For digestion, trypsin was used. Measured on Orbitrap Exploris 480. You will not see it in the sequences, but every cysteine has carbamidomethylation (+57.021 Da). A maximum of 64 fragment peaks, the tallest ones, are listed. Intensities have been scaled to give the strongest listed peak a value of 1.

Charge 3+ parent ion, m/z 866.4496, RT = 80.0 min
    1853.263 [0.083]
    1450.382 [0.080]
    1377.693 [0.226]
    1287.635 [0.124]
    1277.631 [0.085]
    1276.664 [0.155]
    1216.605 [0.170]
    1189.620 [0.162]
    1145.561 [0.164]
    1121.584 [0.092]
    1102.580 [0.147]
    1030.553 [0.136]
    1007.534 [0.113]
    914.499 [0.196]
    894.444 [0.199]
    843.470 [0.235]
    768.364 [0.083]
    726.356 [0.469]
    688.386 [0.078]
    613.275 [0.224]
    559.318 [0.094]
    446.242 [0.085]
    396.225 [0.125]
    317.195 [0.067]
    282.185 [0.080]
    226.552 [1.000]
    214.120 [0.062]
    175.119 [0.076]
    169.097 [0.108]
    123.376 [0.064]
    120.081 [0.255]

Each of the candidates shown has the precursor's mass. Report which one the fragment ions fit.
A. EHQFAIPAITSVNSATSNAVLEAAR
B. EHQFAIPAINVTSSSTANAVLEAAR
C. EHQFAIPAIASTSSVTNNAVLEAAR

B: EHQFAIPAINVTSSSTANAVLEAAR.

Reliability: 98%
Peak labels: y1 at 175.119, y3 at 317.195, y4 at 446.242, y5 at 559.318, y8 at 843.470, y9 at 914.499, y11 at 1102.580, y12 at 1189.620, y13 at 1276.664, y14 at 1377.693, b5 at 613.275, b6 at 726.356, b8 at 894.444, b9 at 1007.534, b10 at 1121.584, int(PA) at 169.097, int(NV) at 214.120, int(PAIN) at 396.225, imm F at 120.081